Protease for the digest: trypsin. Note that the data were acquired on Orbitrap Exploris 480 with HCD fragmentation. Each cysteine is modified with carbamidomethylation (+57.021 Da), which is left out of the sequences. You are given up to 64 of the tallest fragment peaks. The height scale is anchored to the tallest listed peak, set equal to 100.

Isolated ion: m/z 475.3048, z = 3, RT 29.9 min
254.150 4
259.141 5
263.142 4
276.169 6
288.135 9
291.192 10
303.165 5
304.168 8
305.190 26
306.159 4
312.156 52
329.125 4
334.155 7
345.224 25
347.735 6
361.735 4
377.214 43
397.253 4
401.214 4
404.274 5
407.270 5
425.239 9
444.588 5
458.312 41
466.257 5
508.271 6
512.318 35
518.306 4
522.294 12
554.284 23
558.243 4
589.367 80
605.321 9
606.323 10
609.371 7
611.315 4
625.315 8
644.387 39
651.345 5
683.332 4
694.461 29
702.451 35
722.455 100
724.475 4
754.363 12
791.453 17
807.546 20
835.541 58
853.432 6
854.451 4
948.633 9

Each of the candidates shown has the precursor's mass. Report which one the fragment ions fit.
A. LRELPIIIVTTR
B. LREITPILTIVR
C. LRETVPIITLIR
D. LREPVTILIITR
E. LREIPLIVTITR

The answer is A.

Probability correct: 99%
Identified fragments:
- y2-NH3+, 259.141
- y2+, 276.169
- b5++, 305.190
- b6++, 361.735
- y3+, 377.214
- b4+, 512.318
- y5+, 589.367
- b5+, 609.371
- a6+, 694.461
- y6+, 702.451
- b6+, 722.455
- a7+, 807.546
- b7+, 835.541
- b8+, 948.633